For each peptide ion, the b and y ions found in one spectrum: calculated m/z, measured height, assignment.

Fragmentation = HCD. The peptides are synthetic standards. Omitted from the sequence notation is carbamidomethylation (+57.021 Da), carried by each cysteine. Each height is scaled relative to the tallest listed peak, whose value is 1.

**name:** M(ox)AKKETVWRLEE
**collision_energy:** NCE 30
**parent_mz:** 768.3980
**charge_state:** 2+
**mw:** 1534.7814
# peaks
219.080,"0.36" (b2)
347.175,"0.18" (b3)
475.270,"0.18" (b4)
546.288,"0.18" (y4)
573.808,"0.18" (b9²⁺)
595.314,"0.18" (y9²⁺)
604.312,"0.09" (b5)
630.350,"0.09" (b10²⁺)
659.362,"0.64" (y10²⁺)
694.871,"0.64" (b11²⁺)
732.367,"0.36" (y5)
831.436,"0.18" (y6)
932.484,"0.64" (y7)
1061.526,"1.00" (y8)
1189.621,"1.00" (y9)
1317.716,"0.09" (y10)
END

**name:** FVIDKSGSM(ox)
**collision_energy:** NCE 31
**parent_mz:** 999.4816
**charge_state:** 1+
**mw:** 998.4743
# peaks
166.053,"0.09" (y1)
247.144,"1.00" (b2)
360.228,"0.23" (b3)
397.139,"0.14" (y4)
475.255,"0.40" (b4)
525.234,"0.44" (y5)
603.350,"0.29" (b5)
640.261,"0.43" (y6)
690.382,"0.64" (b6)
747.404,"0.19" (b7)
753.345,"0.31" (y7)
834.436,"0.23" (b8)
END

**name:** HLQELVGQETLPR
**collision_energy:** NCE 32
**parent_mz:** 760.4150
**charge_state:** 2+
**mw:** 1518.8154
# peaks
175.119,"0.22" (y1)
251.150,"1.00" (b2)
272.172,"0.18" (y2)
379.209,"0.09" (b3)
385.256,"0.03" (y3)
486.303,"0.12" (y4)
508.251,"0.18" (b4)
621.336,"0.13" (b5)
720.404,"0.10" (b6)
743.405,"0.10" (y6)
800.426,"0.55" (y7)
899.495,"0.34" (y8)
905.484,"0.03" (b8)
1012.579,"0.32" (y9)
1034.526,"0.03" (b9)
1141.621,"0.41" (y10)
1269.680,"0.97" (y11)
1382.764,"0.26" (y12)
END

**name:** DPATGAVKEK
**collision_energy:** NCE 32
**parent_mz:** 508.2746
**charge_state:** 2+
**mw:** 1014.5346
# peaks
147.113,"0.05" (y1)
213.087,"0.43" (b2)
276.155,"0.11" (y2)
284.124,"0.49" (b3)
366.716,"0.07" (y7²⁺)
385.172,"0.18" (b4)
404.250,"0.15" (y3)
450.761,"0.96" (y9²⁺)
503.319,"0.07" (y4)
574.356,"0.10" (y5)
631.377,"0.76" (y6)
732.425,"1.00" (y7)
803.462,"0.59" (y8)
END

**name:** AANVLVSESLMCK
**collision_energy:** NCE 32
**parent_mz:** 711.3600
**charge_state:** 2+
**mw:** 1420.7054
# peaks
143.081,"0.19" (b2)
147.113,"0.14" (y1)
257.124,"1.00" (b3)
307.143,"0.57" (y2)
356.193,"0.61" (b4)
438.184,"0.40" (y3)
469.277,"0.21" (b5)
568.345,"0.08" (b6)
638.300,"0.29" (y5)
767.343,"0.17" (y6)
854.375,"0.91" (y7)
953.443,"0.87" (y8)
1066.527,"0.79" (y9)
1165.596,"0.12" (y10)
1279.638,"0.03" (y11)
END

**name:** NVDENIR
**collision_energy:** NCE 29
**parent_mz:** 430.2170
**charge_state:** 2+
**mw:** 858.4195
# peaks
175.119,"0.12" (y1)
214.119,"0.07" (b2)
288.203,"0.05" (y2)
329.146,"0.03" (b3)
373.196,"0.02" (y6²⁺)
402.246,"0.10" (y3)
531.289,"0.36" (y4)
646.315,"1.00" (y5)
745.384,"0.10" (y6)
END

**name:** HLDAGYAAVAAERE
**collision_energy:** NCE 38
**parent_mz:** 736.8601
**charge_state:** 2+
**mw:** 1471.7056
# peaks
148.060,"0.11" (y1)
251.150,"0.84" (b2)
304.162,"0.17" (y2)
366.177,"0.23" (b3)
433.204,"0.03" (y3)
437.214,"0.06" (b4)
494.236,"0.04" (b5)
504.241,"0.06" (y4)
575.278,"0.10" (y5)
674.347,"0.09" (y6)
728.336,"0.06" (b7)
745.384,"0.13" (y7)
799.373,"0.06" (b8)
816.421,"0.22" (y8)
898.442,"0.03" (b9)
979.484,"0.16" (y9)
1036.506,"0.31" (y10)
1107.543,"0.57" (y11)
1222.570,"1.00" (y12)
1335.654,"0.37" (y13)
END

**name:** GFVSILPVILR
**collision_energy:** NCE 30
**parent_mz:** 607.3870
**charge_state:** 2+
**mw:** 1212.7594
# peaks
175.119,"0.04" (y1)
205.097,"0.35" (b2)
288.203,"0.02" (y2)
299.208,"0.05" (y5²⁺)
304.166,"0.13" (b3)
355.750,"0.02" (y6²⁺)
391.198,"0.09" (b4)
401.287,"0.02" (y3)
500.355,"0.01" (y4)
504.282,"0.04" (b5)
597.408,"1.00" (y5)
617.366,"0.01" (b6)
710.492,"0.72" (y6)
823.576,"0.29" (y7)
910.608,"0.88" (y8)
1009.677,"0.13" (y9)
END

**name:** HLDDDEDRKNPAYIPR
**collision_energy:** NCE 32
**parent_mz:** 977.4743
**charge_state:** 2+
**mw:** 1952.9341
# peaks
175.119,"0.13" (y1)
251.150,"0.32" (b2)
272.172,"0.39" (y2)
366.177,"0.07" (b3)
385.256,"0.13" (y3)
481.204,"0.14" (b4)
557.828,"0.42" (y9²⁺)
596.231,"0.19" (b5)
615.341,"0.10" (y10²⁺)
679.862,"0.60" (y11²⁺)
703.818,"0.06" (b12²⁺)
716.409,"0.25" (y6)
725.274,"0.10" (b6)
737.376,"1.00" (y12²⁺)
785.350,"0.22" (b13²⁺)
794.889,"0.99" (y13²⁺)
830.452,"0.14" (y7)
840.301,"0.38" (b7)
841.892,"0.29" (b14²⁺)
852.403,"0.31" (y14²⁺)
908.945,"0.09" (y15²⁺)
958.547,"0.17" (y8)
996.402,"0.07" (b8)
1114.648,"0.28" (y9)
1124.497,"0.08" (b9)
1358.718,"0.07" (y11)
1569.693,"0.06" (b13)
1682.777,"0.12" (b14)
END